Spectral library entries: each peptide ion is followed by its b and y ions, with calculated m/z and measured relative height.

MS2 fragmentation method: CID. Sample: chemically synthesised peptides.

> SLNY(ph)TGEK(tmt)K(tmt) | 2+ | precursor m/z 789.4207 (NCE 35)
mass 315.17 | rel 0.03 | assignment b3
mass 376.28 | rel 0.66 | assignment y1
mass 460.30 | rel 0.36 | assignment y4(2+)
mass 510.83 | rel 0.44 | assignment y5(2+)
mass 558.20 | rel 0.15 | assignment b4
mass 601.79 | rel 0.07 | assignment b8(2+)
mass 632.34 | rel 1.00 | assignment y6(2+)
mass 659.24 | rel 0.05 | assignment b5
mass 689.36 | rel 1.00 | assignment y7(2+)
mass 716.27 | rel 0.11 | assignment b6
mass 733.53 | rel 0.62 | assignment y2
mass 745.90 | rel 0.41 | assignment y8(2+)
mass 845.31 | rel 0.14 | assignment b7
mass 862.58 | rel 0.09 | assignment y3
mass 919.60 | rel 0.46 | assignment y4
mass 1020.65 | rel 0.28 | assignment y5
mass 1202.57 | rel 0.58 | assignment b8
mass 1263.68 | rel 0.05 | assignment y6
mass 1377.72 | rel 0.03 | assignment y7

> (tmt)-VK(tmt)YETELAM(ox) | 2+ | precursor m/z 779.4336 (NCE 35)
mass 237.09 | rel 0.02 | assignment y2
mass 329.24 | rel 0.02 | assignment b1
mass 350.17 | rel 0.02 | assignment y3
mass 479.22 | rel 0.02 | assignment y4
mass 489.80 | rel 0.09 | assignment b4(2+)
mass 540.33 | rel 0.06 | assignment b5(2+)
mass 580.26 | rel 0.02 | assignment y5
mass 604.85 | rel 0.60 | assignment b6(2+)
mass 615.32 | rel 0.01 | assignment y8(2+)
mass 661.39 | rel 0.96 | assignment b7(2+)
mass 686.50 | rel 0.06 | assignment b2
mass 696.91 | rel 1.00 | assignment b8(2+)
mass 709.31 | rel 0.02 | assignment y6
mass 849.56 | rel 0.02 | assignment b3
mass 872.37 | rel 0.02 | assignment y7
mass 978.60 | rel 0.05 | assignment b4
mass 1079.65 | rel 0.03 | assignment b5
mass 1208.69 | rel 0.08 | assignment b6
mass 1229.63 | rel 0.02 | assignment y8
mass 1321.78 | rel 0.07 | assignment b7
mass 1392.81 | rel 0.04 | assignment b8

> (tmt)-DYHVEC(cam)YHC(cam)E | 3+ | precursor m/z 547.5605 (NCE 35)
mass 308.09 | rel 0.40 | assignment y2
mass 323.16 | rel 0.93 | assignment b3(2+)
mass 345.20 | rel 1.00 | assignment b1
mass 372.70 | rel 0.33 | assignment b4(2+)
mass 384.63 | rel 0.02 | assignment y5(2+)
mass 437.22 | rel 0.30 | assignment b5(2+)
mass 445.15 | rel 0.35 | assignment y3
mass 498.68 | rel 0.82 | assignment y7(2+)
mass 508.26 | rel 0.45 | assignment b2
mass 517.23 | rel 0.23 | assignment b6(2+)
mass 567.21 | rel 0.09 | assignment y8(2+)
mass 598.77 | rel 0.18 | assignment b7(2+)
mass 608.21 | rel 0.10 | assignment y4
mass 645.32 | rel 0.89 | assignment b3
mass 648.74 | rel 0.79 | assignment y9(2+)
mass 667.30 | rel 0.98 | assignment b8(2+)
mass 744.39 | rel 0.09 | assignment b4
mass 747.31 | rel 0.03 | assignment b9(2+)
mass 768.24 | rel 0.40 | assignment y5
mass 873.43 | rel 0.05 | assignment b5
mass 897.29 | rel 0.66 | assignment y6
mass 996.35 | rel 0.35 | assignment y7
mass 1033.46 | rel 0.03 | assignment b6
mass 1196.52 | rel 0.14 | assignment b7

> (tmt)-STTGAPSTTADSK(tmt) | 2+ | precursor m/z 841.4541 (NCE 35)
mass 317.20 | rel 0.04 | assignment b1
mass 376.28 | rel 0.08 | assignment y1
mass 418.25 | rel 0.09 | assignment b2
mass 463.31 | rel 0.95 | assignment y2
mass 469.75 | rel 0.02 | assignment y7(2+)
mass 518.28 | rel 0.02 | assignment y8(2+)
mass 519.30 | rel 0.08 | assignment b3
mass 576.32 | rel 0.26 | assignment b4
mass 578.33 | rel 0.06 | assignment y3
mass 582.31 | rel 0.01 | assignment y10(2+)
mass 632.83 | rel 0.04 | assignment y11(2+)
mass 647.36 | rel 0.68 | assignment b5
mass 649.37 | rel 0.06 | assignment y4
mass 744.41 | rel 0.02 | assignment b6
mass 750.42 | rel 0.06 | assignment y5
mass 851.47 | rel 0.05 | assignment y6
mass 932.49 | rel 0.04 | assignment b8
mass 938.50 | rel 0.04 | assignment y7
mass 1033.54 | rel 0.02 | assignment b9
mass 1035.55 | rel 1.00 | assignment y8
mass 1104.57 | rel 0.10 | assignment b10
mass 1106.59 | rel 0.10 | assignment y9
mass 1163.61 | rel 0.26 | assignment y10
mass 1219.60 | rel 0.90 | assignment b11
mass 1264.66 | rel 0.08 | assignment y11
mass 1306.63 | rel 0.04 | assignment b12
mass 1365.71 | rel 0.04 | assignment y12

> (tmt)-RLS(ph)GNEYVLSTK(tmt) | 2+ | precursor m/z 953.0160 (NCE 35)
mass 376.28 | rel 0.41 | assignment y1
mass 386.27 | rel 0.15 | assignment b1
mass 470.29 | rel 0.01 | assignment y6(2+)
mass 477.32 | rel 0.16 | assignment y2
mass 499.36 | rel 0.11 | assignment b2
mass 534.81 | rel 0.01 | assignment y7(2+)
mass 564.36 | rel 0.31 | assignment y3
mass 565.27 | rel 0.07 | assignment b7(2+)
mass 591.83 | rel 0.04 | assignment y8(2+)
mass 614.80 | rel 0.02 | assignment b8(2+)
mass 620.34 | rel 0.02 | assignment y9(2+)
mass 666.35 | rel 0.07 | assignment b3
mass 671.34 | rel 0.03 | assignment b9(2+)
mass 677.44 | rel 0.41 | assignment y4
mass 703.84 | rel 0.03 | assignment y10(2+)
mass 714.86 | rel 0.02 | assignment b10(2+)
mass 723.38 | rel 0.10 | assignment b4
mass 760.38 | rel 0.04 | assignment y11(2+)
mass 765.38 | rel 1.00 | assignment b11(2+)
mass 776.51 | rel 0.19 | assignment y5
mass 837.42 | rel 0.25 | assignment b5
mass 939.57 | rel 0.29 | assignment y6
mass 966.46 | rel 0.12 | assignment b6
mass 1068.61 | rel 0.12 | assignment y7
mass 1129.52 | rel 0.10 | assignment b7
mass 1182.66 | rel 0.09 | assignment y8
mass 1228.59 | rel 0.18 | assignment b8
mass 1239.68 | rel 0.76 | assignment y9
mass 1341.68 | rel 0.21 | assignment b9
mass 1406.68 | rel 0.05 | assignment y10
mass 1519.76 | rel 0.04 | assignment y11
mass 1529.76 | rel 0.06 | assignment b11

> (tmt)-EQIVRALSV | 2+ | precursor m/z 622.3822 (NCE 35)
mass 205.12 | rel 0.07 | assignment y2
mass 359.21 | rel 0.40 | assignment b1
mass 428.27 | rel 0.73 | assignment b5(2+)
mass 463.78 | rel 0.33 | assignment b6(2+)
mass 487.27 | rel 0.40 | assignment b2
mass 520.33 | rel 0.80 | assignment b7(2+)
mass 545.34 | rel 0.20 | assignment y5
mass 563.84 | rel 1.00 | assignment b8(2+)
mass 600.36 | rel 0.67 | assignment b3
mass 644.41 | rel 0.27 | assignment y6
mass 699.42 | rel 0.47 | assignment b4
mass 757.49 | rel 0.33 | assignment y7
mass 885.55 | rel 0.73 | assignment y8
mass 1039.65 | rel 0.07 | assignment b7

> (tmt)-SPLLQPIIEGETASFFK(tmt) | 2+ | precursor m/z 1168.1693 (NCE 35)
mass 376.28 | rel 0.05 | assignment y1
mass 523.34 | rel 0.08 | assignment y2
mass 527.34 | rel 0.17 | assignment b3
mass 640.42 | rel 0.29 | assignment b4
mass 670.41 | rel 0.07 | assignment y3
mass 757.44 | rel 0.14 | assignment y4
mass 768.48 | rel 0.65 | assignment b5
mass 784.43 | rel 0.02 | assignment y12(2+)
mass 828.48 | rel 0.07 | assignment y5
mass 865.53 | rel 0.03 | assignment b6
mass 905.00 | rel 0.02 | assignment y14(2+)
mass 929.53 | rel 0.14 | assignment y6
mass 978.62 | rel 0.12 | assignment b7
mass 1010.07 | rel 0.09 | assignment y16(2+)
mass 1058.57 | rel 0.04 | assignment y7
mass 1091.70 | rel 0.12 | assignment b8
mass 1115.59 | rel 0.30 | assignment y8
mass 1220.75 | rel 0.13 | assignment b9
mass 1244.64 | rel 0.23 | assignment y9
mass 1277.77 | rel 0.02 | assignment b10
mass 1357.72 | rel 0.15 | assignment y10
mass 1406.81 | rel 0.05 | assignment b11
mass 1470.80 | rel 0.03 | assignment y11
mass 1507.86 | rel 0.02 | assignment b12
mass 1567.86 | rel 1.00 | assignment y12
mass 1578.89 | rel 0.04 | assignment b13
mass 1665.93 | rel 0.02 | assignment b14
mass 1695.92 | rel 0.09 | assignment y13
mass 1809.00 | rel 0.04 | assignment y14
mass 1960.06 | rel 0.02 | assignment b16

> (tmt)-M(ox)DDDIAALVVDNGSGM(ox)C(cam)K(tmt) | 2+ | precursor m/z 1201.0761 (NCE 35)
mass 376.28 | rel 0.17 | assignment y1
mass 377.21 | rel 0.06 | assignment b1
mass 492.23 | rel 0.13 | assignment b2
mass 536.31 | rel 0.09 | assignment y2
mass 607.26 | rel 0.17 | assignment b3
mass 656.32 | rel 0.02 | assignment y10(2+)
mass 683.34 | rel 0.04 | assignment y3
mass 712.86 | rel 0.04 | assignment y11(2+)
mass 722.29 | rel 0.34 | assignment b4
mass 740.36 | rel 0.09 | assignment y4
mass 827.40 | rel 0.09 | assignment y5
mass 835.37 | rel 0.15 | assignment b5
mass 884.42 | rel 0.11 | assignment y6
mass 906.41 | rel 0.21 | assignment b6
mass 977.44 | rel 0.30 | assignment b7
mass 998.46 | rel 1.00 | assignment y7
mass 1090.53 | rel 0.49 | assignment b8
mass 1113.49 | rel 0.43 | assignment y8
mass 1189.60 | rel 0.26 | assignment b9
mass 1212.56 | rel 0.38 | assignment y9
mass 1288.67 | rel 0.28 | assignment b10
mass 1311.62 | rel 0.43 | assignment y10
mass 1403.69 | rel 0.81 | assignment b11
mass 1424.71 | rel 0.19 | assignment y11
mass 1495.74 | rel 0.23 | assignment y12
mass 1517.74 | rel 0.11 | assignment b12
mass 1566.78 | rel 0.23 | assignment y13
mass 1574.76 | rel 0.04 | assignment b13
mass 1679.87 | rel 0.36 | assignment y14
mass 1794.89 | rel 0.28 | assignment y15
mass 1865.85 | rel 0.06 | assignment b16
mass 1909.92 | rel 0.17 | assignment y16

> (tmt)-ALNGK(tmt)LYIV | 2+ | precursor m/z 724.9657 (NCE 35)
mass 301.21 | rel 0.07 | assignment b1
mass 394.23 | rel 0.01 | assignment y3
mass 414.29 | rel 0.05 | assignment b2
mass 471.81 | rel 0.12 | assignment b5(2+)
mass 507.32 | rel 0.03 | assignment y4
mass 528.33 | rel 0.26 | assignment b3
mass 609.88 | rel 0.56 | assignment b7(2+)
mass 666.43 | rel 1.00 | assignment b8(2+)
mass 864.58 | rel 0.01 | assignment y5
mass 921.60 | rel 0.05 | assignment y6
mass 1035.64 | rel 0.07 | assignment y7
mass 1055.70 | rel 0.01 | assignment b6
mass 1148.72 | rel 0.05 | assignment y8

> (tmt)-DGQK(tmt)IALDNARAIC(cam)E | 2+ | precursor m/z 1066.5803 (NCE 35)
mass 345.20 | rel 0.03 | assignment b1
mass 530.28 | rel 0.01 | assignment b3
mass 648.31 | rel 0.02 | assignment y5
mass 650.39 | rel 0.04 | assignment b8(2+)
mass 707.41 | rel 0.02 | assignment b9(2+)
mass 719.35 | rel 0.03 | assignment y6
mass 742.93 | rel 0.03 | assignment b10(2+)
mass 801.95 | rel 0.03 | assignment y12(2+)
mass 820.98 | rel 0.06 | assignment b11(2+)
mass 833.39 | rel 0.59 | assignment y7
mass 856.50 | rel 0.06 | assignment b12(2+)
mass 865.97 | rel 0.01 | assignment y13(2+)
mass 887.54 | rel 0.09 | assignment b4
mass 894.49 | rel 1.00 | assignment y14(2+)
mass 913.04 | rel 0.11 | assignment b13(2+)
mass 948.42 | rel 0.10 | assignment y8
mass 993.05 | rel 0.07 | assignment b14(2+)
mass 1000.62 | rel 0.08 | assignment b5
mass 1071.66 | rel 0.03 | assignment b6
mass 1132.54 | rel 0.09 | assignment y10
mass 1184.74 | rel 0.05 | assignment b7
mass 1245.63 | rel 0.05 | assignment y11
mass 1299.77 | rel 0.42 | assignment b8
mass 1413.81 | rel 0.02 | assignment b9
mass 1484.85 | rel 0.01 | assignment b10
mass 1602.88 | rel 0.01 | assignment y12
mass 1787.96 | rel 0.06 | assignment y14

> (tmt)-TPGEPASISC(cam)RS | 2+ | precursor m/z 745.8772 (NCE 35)
mass 331.22 | rel 0.35 | assignment b1
mass 422.18 | rel 0.05 | assignment y3
mass 485.29 | rel 0.03 | assignment b3
mass 503.73 | rel 0.06 | assignment y9(2+)
mass 509.21 | rel 0.06 | assignment y4
mass 580.77 | rel 0.05 | assignment y11(2+)
mass 614.33 | rel 0.41 | assignment b4
mass 622.30 | rel 0.04 | assignment y5
mass 693.36 | rel 0.25 | assignment b11(2+)
mass 709.33 | rel 0.05 | assignment y6
mass 711.39 | rel 0.02 | assignment b5
mass 780.37 | rel 0.01 | assignment y7
mass 782.42 | rel 0.06 | assignment b6
mass 869.46 | rel 0.07 | assignment b7
mass 877.42 | rel 0.63 | assignment y8
mass 982.54 | rel 0.07 | assignment b8
mass 1006.46 | rel 0.07 | assignment y9
mass 1063.48 | rel 0.05 | assignment y10
mass 1069.57 | rel 0.03 | assignment b9
mass 1160.54 | rel 1.00 | assignment y11

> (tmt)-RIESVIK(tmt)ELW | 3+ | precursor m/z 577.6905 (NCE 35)
mass 205.10 | rel 0.18 | assignment y1
mass 314.70 | rel 0.32 | assignment b3(2+)
mass 318.18 | rel 0.09 | assignment y2
mass 358.22 | rel 0.14 | assignment b4(2+)
mass 386.27 | rel 0.09 | assignment b1
mass 407.75 | rel 0.18 | assignment b5(2+)
mass 447.22 | rel 0.09 | assignment y3
mass 464.29 | rel 0.36 | assignment b6(2+)
mass 499.36 | rel 0.09 | assignment b2
mass 628.40 | rel 0.18 | assignment b3
mass 642.92 | rel 0.59 | assignment b7(2+)
mass 707.45 | rel 0.68 | assignment b8(2+)
mass 715.43 | rel 0.05 | assignment b4
mass 763.99 | rel 1.00 | assignment b9(2+)
mass 804.48 | rel 0.27 | assignment y4
mass 814.50 | rel 0.09 | assignment b5
mass 917.57 | rel 0.09 | assignment y5
mass 927.58 | rel 0.05 | assignment b6
mass 1016.63 | rel 0.05 | assignment y6
mass 1103.67 | rel 0.09 | assignment y7